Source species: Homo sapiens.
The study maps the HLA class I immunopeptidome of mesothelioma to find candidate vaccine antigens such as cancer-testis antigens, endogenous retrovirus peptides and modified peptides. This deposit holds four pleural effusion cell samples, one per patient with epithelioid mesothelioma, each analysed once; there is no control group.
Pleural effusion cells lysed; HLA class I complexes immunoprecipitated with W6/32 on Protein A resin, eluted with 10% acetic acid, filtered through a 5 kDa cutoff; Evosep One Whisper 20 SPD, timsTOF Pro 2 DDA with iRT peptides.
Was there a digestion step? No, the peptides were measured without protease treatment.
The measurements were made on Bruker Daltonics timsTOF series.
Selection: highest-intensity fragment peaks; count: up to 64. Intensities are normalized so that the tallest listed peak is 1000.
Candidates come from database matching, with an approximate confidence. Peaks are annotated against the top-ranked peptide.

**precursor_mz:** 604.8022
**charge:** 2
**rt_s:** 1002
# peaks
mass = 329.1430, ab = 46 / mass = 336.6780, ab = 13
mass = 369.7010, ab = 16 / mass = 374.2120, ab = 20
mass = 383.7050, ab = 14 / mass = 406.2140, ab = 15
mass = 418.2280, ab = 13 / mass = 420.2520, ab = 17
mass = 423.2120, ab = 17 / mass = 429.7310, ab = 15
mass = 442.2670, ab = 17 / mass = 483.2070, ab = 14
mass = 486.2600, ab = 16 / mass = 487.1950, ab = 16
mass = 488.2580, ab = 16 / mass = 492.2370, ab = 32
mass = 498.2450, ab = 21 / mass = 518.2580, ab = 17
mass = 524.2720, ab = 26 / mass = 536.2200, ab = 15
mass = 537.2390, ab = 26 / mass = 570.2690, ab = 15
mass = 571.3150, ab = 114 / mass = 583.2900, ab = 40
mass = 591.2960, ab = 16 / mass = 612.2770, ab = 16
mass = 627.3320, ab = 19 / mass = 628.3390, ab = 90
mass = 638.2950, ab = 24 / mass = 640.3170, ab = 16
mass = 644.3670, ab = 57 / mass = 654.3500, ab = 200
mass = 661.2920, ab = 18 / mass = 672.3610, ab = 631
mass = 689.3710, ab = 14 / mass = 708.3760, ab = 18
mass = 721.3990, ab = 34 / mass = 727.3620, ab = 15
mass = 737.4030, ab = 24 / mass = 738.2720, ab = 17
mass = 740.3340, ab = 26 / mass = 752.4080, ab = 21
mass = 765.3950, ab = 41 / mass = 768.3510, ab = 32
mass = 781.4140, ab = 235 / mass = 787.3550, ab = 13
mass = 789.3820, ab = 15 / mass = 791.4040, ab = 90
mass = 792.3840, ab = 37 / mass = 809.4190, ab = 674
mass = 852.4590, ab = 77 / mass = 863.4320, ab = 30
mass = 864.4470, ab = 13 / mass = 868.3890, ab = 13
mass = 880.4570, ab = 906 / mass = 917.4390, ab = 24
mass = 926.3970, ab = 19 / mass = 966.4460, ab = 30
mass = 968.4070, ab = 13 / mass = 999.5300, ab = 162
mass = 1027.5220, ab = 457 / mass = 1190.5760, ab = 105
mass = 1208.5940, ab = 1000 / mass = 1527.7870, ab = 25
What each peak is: 329.1430 is y2, 336.6780 is b6(2+), 442.2670 is b4, 537.2390 is y4, 571.3150 is b5, 638.2950 is y5, 644.3670 is a6, 654.3500 is b6-18, 672.3610 is b6, 781.4140 is a7, 791.4040 is b7-18, 792.3840 is b7-17, 809.4190 is b7, 852.4590 is a8, 863.4320 is b8-17, 864.4470 is b8-17 iso1, 868.3890 is y7, 880.4570 is b8, 999.5300 is a9, 1027.5220 is b9, 1208.5940 is precursor
What it could be: {"RAITETHAFY": "99%"}
Mods: none; Theoretical neutral mass: 1207.5986 Da; Matched intensity: 83%; Bonds covered: 7 of 9; Species: Homo sapiens